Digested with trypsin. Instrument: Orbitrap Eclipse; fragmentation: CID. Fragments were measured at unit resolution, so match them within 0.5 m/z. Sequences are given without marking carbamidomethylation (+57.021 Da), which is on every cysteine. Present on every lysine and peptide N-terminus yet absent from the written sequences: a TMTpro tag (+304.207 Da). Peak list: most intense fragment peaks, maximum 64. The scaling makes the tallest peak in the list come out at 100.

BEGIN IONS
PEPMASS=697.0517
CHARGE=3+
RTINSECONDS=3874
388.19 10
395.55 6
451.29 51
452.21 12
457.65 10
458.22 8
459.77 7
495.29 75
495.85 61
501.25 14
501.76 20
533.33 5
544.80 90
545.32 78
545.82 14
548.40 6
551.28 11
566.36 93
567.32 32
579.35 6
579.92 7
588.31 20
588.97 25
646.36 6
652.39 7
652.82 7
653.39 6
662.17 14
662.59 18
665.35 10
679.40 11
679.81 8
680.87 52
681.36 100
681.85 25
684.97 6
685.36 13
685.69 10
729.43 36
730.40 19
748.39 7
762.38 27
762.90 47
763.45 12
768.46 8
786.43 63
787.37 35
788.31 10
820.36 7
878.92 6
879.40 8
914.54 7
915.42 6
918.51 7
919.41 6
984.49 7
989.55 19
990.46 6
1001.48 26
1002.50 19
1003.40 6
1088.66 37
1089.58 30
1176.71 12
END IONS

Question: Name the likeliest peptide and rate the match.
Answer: VELGSQAVSQGYDK
P(correct): 99%

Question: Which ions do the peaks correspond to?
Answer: y1 451.29; y1+i 452.21; y5^2 457.65; b7^2 495.29; y6^2 501.25; b2 533.33; b8^2 544.80; y2-H2O 548.40; y7^2 551.28; y2 566.36; y2+i 567.32; b9-H2O^2 579.35; b9^2 588.31; b3 646.36; b10^2 652.39; b11^2 681.36; y10-H2O^2 684.97; y3 729.43; y3+i 730.40; b12^2 762.90; y4-H2O 768.46; y4 786.43; y4+i 787.37; y5 914.54; b6 918.51; y6-NH3 984.49; b7 989.55; b7+i 990.46; y6 1001.48; y6+i 1002.50; b8 1088.66; b8+i 1089.58

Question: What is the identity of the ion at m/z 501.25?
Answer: m/z 501.25 corresponds to y6^2, i.e. the last 6 residues (SQGYDK), charge 2+.